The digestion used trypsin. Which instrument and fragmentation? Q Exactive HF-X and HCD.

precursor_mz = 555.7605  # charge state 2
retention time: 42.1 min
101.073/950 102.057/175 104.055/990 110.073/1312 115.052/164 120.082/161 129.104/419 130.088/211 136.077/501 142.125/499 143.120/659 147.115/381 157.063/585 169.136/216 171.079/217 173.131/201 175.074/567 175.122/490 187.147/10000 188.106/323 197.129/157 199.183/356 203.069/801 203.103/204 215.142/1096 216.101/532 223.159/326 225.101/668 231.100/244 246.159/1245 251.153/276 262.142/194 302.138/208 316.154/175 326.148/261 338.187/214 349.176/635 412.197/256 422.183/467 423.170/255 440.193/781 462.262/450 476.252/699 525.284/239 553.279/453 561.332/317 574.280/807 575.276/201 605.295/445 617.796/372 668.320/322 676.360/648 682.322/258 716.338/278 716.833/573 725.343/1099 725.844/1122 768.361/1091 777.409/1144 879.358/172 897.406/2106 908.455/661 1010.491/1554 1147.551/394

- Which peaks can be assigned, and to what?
  147.115: y1 | 262.142: y2 | 349.176: y3 | 462.262: y4 | 561.332: y5 | 676.360: y6 | 777.409: y7 | 908.455: y8 | 203.069: b2 | 129.104: y1-H2O | 130.088: y1-NH3 | 175.074: a2 | 104.055: imm(M)

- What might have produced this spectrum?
  1. SDMTDVLSDK	0.99

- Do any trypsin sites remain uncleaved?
  Missed cleavages: none.